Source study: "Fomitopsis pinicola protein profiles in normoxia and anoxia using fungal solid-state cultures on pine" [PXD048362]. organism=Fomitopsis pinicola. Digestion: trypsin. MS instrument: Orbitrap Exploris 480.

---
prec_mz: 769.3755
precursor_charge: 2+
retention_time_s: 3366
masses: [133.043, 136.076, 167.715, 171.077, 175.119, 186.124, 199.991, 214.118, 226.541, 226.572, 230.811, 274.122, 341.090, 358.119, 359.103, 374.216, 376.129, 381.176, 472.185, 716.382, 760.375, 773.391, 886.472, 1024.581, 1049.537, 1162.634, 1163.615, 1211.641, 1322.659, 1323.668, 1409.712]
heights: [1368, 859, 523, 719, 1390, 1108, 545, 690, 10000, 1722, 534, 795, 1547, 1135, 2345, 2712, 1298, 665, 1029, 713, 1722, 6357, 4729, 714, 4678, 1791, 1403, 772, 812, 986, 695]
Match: QSC(+57.02)LYLGNLDAQR [0.99]
Precursor error: +0.6 ppm
Explained intensity: 63%
Backbone bonds with an ion: 9 of 12
Precursor neutral mass: 1536.736 Da
Order not fixed by the main ion series: N8-D10, A11-Q12
Labelled peaks: {"y1": 175.12, "y3": 374.22, "y6": 716.38, "y7": 773.39, "y8": 886.47, "y9": 1049.54, "y10": 1162.63, "y11": 1322.66, "y12": 1409.71, "b3": 376.13, "b3-H2O": 358.12, "b3-NH3": 359.10, "b4-NH3": 472.19, "precursor-H2O++": 760.38, "internal C(+57.02)L": 274.12, "immonium C(cam)": 133.04, "immonium Y": 136.08, "y11 isotope": 1323.67}